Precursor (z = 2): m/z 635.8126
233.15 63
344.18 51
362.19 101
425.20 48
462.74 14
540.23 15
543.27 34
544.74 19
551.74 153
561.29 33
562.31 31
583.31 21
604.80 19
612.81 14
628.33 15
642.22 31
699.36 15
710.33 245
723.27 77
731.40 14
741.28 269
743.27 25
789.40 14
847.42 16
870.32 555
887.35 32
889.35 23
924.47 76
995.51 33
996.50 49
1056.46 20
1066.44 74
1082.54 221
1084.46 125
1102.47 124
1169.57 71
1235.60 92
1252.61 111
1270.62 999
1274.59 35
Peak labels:
- 425.20: y3
- 540.23: y4
- 710.33: y6
- 924.47: y7
- 462.74: y7^2
- 995.51: y8
- 1082.54: y9
- 1169.57: y10
- 561.29: b5
- 731.40: b7
- 543.27: b5-H2O
- 1270.62: p
Leading candidate: TSSAK(hib)GIDYDK
Probability: 0.90
Close rivals: n/a
PTMs: hydroxyisobutyrylation on K5
Chemical formula: C54H87N13O22
Theoretical neutral mass: 1269.6089 Da
Mass error: +1.4 ppm
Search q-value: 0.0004
Taxon: Mus musculus
Residues whose order the peaks leave open: G6-I7, Y9-K11

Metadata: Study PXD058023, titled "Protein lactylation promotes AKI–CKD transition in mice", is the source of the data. Source organism: Mus musculus. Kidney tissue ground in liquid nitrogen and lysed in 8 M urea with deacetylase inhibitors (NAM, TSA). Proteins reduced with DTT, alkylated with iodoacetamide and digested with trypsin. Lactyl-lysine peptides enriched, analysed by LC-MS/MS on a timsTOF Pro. Recorded for this sample: material: kidney. The proteins had been digested by trypsin. Instrument = timsTOF Pro. Fragment m/z values are singly charged equivalents where a charge could be assigned, and as recorded otherwise.